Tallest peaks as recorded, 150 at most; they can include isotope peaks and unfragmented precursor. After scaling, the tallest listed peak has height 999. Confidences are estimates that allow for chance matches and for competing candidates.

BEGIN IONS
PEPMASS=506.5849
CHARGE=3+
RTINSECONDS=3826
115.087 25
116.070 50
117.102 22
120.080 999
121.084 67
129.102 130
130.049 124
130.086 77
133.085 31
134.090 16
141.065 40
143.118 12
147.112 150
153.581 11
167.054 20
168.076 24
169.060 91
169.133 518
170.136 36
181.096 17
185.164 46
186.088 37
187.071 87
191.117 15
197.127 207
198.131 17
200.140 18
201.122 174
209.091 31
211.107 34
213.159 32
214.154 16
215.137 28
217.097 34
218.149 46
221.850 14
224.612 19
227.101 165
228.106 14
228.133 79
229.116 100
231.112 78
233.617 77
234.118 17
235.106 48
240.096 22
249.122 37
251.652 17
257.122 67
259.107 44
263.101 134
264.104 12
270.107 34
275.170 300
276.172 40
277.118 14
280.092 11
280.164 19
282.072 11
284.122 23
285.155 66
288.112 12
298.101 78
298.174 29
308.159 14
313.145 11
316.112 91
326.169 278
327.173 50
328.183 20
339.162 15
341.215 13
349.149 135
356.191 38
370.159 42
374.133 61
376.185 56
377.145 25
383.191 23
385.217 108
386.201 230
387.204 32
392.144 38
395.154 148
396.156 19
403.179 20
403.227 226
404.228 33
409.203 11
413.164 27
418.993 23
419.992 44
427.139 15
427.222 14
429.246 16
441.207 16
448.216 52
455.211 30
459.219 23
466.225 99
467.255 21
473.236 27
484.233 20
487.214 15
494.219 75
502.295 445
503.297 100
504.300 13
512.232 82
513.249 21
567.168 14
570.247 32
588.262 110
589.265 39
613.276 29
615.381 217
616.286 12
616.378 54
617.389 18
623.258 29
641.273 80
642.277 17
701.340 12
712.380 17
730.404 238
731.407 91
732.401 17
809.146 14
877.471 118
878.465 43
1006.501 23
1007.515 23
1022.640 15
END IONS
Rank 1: EGEPVEFDIVQGAK (prob. 0.99)
Calculated monoisotopic mass: 1516.7409 Da | Precursor mass error: -5.3 ppm | Backbone bonds with an ion: 12 of 13 | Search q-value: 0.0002 | Protein: DNA-binding transcriptional repressor (cspE, A0A0K2GBE9) | Position in protein: 44-57 | Residues the ladder does not order: E1-G2
Assigned peaks: Imm-F at 120.080; Imm-F M+1 at 121.084; y1-H2O at 129.102; y1-NH3 at 130.086; y1 at 147.112; b2-H2O at 169.060; int(PV-CO) at 169.133; int(PV-CO) M+1 at 170.136; int(IV-CO) at 185.164; int(QG) at 186.088; b2 at 187.071; int(PV) at 197.127; int(PV) M+1 at 198.131; y2-H2O at 200.140; y2-NH3 at 201.122; int(EP-H2O) at 209.091; int(VE-H2O) at 211.107; int(IV) at 213.159; y2 at 218.149; int(EP) at 227.101; int(EP) M+1 at 228.106; int(VQ) at 228.133; int(VE) at 229.116; int(FD-CO) at 235.106; int(EF-CO) at 249.122; y5 2+ at 251.652; int(QGA) at 257.122; int(EF-H2O) at 259.107; int(FD) at 263.101; int(FD) M+1 at 264.104; y3 at 275.170; y3 M+1 at 276.172; int(EF) at 277.118; int(GEP) at 284.122; int(VQG) at 285.155; b3-H2O at 298.101; int(EPV-H2O) at 308.159; b3 at 316.112; int(EPV) at 326.169; int(EPV) M+1 at 327.173; int(DIV) at 328.183; int(IVQ) at 341.215; int(VQGA) at 356.191; int(EFD-H2O) at 374.133; int(VEF) at 376.185; int(GEPV) at 383.191; y4-H2O at 385.217; y4-NH3 at 386.201; y4-NH3 M+1 at 387.204; int(EFD) at 392.144; b4-H2O at 395.154; b4-H2O M+1 at 396.156; y4 at 403.227; y4 M+1 at 404.228; b4 at 413.164; int(EPVE) at 455.211; int(PVEF) at 473.236; a5 at 484.233; b5-H2O at 494.219; y5 at 502.295; y5 M+1 at 503.297; y5 M+2 at 504.300; b5 at 512.232; int(PVEFD) at 588.262; int(PVEFD) M+1 at 589.265; a6 at 613.276; y6 at 615.381; y6 M+1 at 616.378; b6-H2O at 623.258; b6 at 641.273; b6 M+1 at 642.277; y7 at 730.404; y7 M+1 at 731.407; y8 at 877.471

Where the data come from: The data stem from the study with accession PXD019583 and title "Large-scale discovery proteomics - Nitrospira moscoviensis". The origin of the sample is Nitrospira moscoviensis. Peptides were produced with trypsin as the protease. Recorded on Q Exactive.